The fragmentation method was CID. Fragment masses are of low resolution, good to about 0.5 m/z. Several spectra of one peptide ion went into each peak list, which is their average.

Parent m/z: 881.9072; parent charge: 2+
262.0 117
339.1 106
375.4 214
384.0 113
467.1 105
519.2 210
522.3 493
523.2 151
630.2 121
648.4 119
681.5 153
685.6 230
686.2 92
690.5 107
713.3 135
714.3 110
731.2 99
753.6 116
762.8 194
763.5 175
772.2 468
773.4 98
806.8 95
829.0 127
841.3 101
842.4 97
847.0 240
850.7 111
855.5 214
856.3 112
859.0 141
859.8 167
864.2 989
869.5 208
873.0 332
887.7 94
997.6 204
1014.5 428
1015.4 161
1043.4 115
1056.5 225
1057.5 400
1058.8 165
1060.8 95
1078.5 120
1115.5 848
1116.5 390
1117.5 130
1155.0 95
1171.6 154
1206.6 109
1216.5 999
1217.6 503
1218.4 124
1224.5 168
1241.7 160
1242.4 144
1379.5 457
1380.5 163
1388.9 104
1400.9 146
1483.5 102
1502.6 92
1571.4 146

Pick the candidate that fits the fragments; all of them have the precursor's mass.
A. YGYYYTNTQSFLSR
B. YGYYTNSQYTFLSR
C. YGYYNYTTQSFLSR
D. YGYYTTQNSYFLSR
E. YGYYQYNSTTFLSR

D

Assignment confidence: 99%
Annotation: 262.0 [y2], 375.4 [y3], 522.3 [y4], 1014.5 [y8], 1115.5 [y9], 1216.5 [y10], 1379.5 [y11], 690.5 [y11++], 384.0 [b3], 648.4 [b5], 1078.5 [b9], 630.2 [b5-H2O], 731.2 [b6-H2O], 1224.5 [b10-NH3], 1483.5 [b12-H2O], 519.2 [a4], 772.2 [y6 or y12++], 873.0 [prec-H2O++], 523.2 [y4 isotope], 1015.4 [y8 isotope], 1116.5 [y9 isotope], 1217.6 [y10 isotope], 1380.5 [y11 isotope]